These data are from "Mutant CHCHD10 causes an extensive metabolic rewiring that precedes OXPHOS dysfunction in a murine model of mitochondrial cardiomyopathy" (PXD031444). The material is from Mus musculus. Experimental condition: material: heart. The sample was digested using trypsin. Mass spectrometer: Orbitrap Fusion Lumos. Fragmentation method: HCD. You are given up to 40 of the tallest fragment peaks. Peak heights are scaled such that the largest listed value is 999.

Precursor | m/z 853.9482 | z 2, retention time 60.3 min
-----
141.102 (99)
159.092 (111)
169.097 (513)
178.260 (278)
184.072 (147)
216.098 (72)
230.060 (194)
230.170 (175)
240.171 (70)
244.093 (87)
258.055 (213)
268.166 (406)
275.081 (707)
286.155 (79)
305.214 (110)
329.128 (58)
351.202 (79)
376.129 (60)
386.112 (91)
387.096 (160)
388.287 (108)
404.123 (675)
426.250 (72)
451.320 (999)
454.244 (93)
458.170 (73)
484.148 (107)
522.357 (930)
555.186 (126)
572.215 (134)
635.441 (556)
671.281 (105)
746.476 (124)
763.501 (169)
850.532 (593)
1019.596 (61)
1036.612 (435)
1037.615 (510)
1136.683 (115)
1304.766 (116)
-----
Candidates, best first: {"C[Carbamidomethyl]NEPAVWSQLAK[TMTpro]": "99%"}
PTMs: carbamidomethylation on C1 and a TMTpro tag on K12 | Elemental formula: C69[13C]7H120N18[15N]2O22S | Theoretical neutral mass: 1705.8782 Da | Share of listed intensity explained: 84% | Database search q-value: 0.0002 | Precursor neutral mass: 1705.882 Da
Explained peaks:
* 141.102 = int(PA-CO)
* 159.092 = immonium W
* 169.097 = int(PA)
* 216.098 = int(SQ)
* 244.093 = int(NE)
* 258.055 = b2-NH3
* 268.166 = int(PAV)
* 275.081 = b2
* 286.155 = int(VW)
* 305.214 = whole tag
* 376.129 = a3
* 386.112 = b3-H2O
* 387.096 = b3-NH3
* 404.123 = b3
* 451.320 = y1
* 454.244 = int(PAVW)
* 484.148 = b4-NH3
* 522.357 = y2
* 555.186 = b5-NH3
* 572.215 = b5
* 635.441 = y3
* 671.281 = b6
* 746.476 = y4-NH3
* 763.501 = y4
* 850.532 = y5
* 1036.612 = y6
* 1037.615 = y6 isotope